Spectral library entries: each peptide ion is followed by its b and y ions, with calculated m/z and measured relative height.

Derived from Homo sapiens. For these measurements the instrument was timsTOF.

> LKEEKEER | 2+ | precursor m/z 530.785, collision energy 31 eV
304.162; 813 (y2)
371.229; 732 (b3)
433.204; 720 (y3)
500.271; 755 (b4)
561.299; 999 (y4)
690.342; 244 (y5)
819.384; 593 (y6)
947.479; 488 (y7)

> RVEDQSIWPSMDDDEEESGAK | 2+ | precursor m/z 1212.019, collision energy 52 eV
275.171; 833 (y3)
749.331; 908 (y7)
828.421; 772 (b7)
1014.500; 999 (b8)
1094.412; 166 (y10)

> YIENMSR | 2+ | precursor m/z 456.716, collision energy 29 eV
262.151; 82 (y2)
277.155; 86 (b2)
393.191; 100 (y3)
507.234; 299 (y4)
520.240; 62 (b4)
636.277; 999 (y5)
749.361; 344 (y6)